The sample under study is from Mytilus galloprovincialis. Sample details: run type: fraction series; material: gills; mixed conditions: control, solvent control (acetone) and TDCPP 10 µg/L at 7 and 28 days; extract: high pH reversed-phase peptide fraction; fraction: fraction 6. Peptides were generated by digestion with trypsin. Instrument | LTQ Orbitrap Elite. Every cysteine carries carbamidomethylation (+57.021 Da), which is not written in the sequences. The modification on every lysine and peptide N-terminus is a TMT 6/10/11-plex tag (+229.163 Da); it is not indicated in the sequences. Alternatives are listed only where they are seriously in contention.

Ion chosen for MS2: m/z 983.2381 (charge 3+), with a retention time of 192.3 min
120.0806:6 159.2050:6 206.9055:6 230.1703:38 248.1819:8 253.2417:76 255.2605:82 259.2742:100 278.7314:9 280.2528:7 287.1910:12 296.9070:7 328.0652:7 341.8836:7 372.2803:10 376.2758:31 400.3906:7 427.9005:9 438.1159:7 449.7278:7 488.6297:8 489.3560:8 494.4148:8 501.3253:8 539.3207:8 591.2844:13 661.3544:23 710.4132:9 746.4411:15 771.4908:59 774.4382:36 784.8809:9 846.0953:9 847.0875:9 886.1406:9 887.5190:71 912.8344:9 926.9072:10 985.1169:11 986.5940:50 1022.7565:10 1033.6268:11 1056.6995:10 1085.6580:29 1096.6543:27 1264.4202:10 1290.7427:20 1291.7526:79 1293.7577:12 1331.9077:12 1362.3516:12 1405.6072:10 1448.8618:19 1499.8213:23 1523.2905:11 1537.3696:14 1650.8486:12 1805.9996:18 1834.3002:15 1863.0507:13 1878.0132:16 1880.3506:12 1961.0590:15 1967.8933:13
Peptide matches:
- GLTCLLVVGIEDPVRPEVPNAIK [high]
PTMs: only the fixed ones | Molecular formula: C127[13C]8H229N31[15N]2O37S | Calculated monoisotopic mass: 2946.6982 Da | Precursor error: -1.9 ppm | Protein: Calcium-transporting ATPase (MGAL_10B079547, A0A8B6CYD5) | Residues: 398-420 | Organism: Mytilus galloprovincialis | Precursor neutral mass: 2946.692 Da | Order taken from the database: L2-T3, G9-D12, P13-R15, P16-V18, P19-A21
Interpreted peaks:
- 376.28: y(1)
- 489.36: y(2)
- 771.49: y(5)
- 1096.65: y(8)
- 1448.86: y(11)
- 1863.05: y(15)
- 287.19: b(1)
- 501.33: b(3)
- 661.35: b(4)
- 774.44: b(5)
- 887.52: b(6)
- 986.59: b(7)
- 1085.66: b(8)
- 1499.82: b(12)
- 372.28: a(2)
- 746.44: a(5)
- 230.17: whole tag